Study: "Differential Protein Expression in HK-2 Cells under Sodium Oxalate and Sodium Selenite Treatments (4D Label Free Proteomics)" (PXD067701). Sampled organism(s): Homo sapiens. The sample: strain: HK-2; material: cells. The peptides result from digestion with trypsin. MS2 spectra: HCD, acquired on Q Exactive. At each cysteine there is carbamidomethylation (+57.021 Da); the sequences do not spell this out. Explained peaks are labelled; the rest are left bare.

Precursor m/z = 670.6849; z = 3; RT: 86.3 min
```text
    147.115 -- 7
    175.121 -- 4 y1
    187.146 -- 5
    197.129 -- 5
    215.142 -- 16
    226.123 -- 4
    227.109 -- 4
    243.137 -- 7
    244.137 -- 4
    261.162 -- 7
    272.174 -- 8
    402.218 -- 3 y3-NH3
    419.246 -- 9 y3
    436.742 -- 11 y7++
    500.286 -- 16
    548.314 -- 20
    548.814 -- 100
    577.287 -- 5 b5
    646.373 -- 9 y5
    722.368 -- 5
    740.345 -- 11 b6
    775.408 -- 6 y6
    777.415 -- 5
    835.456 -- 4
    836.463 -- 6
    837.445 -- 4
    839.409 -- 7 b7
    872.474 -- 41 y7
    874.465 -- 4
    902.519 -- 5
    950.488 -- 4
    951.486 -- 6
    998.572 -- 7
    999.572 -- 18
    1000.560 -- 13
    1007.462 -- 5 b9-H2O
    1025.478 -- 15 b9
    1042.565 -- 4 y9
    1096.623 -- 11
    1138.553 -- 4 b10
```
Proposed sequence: HPNDLYVEGLPENIPFR
Estimated probability: 0.99
Precursor error: +16.0 ppm
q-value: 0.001
Protein match: General transcription factor II-I (GTF2I, P78347)
Residues: 498-514
Peptide ends: one end was not made by the enzyme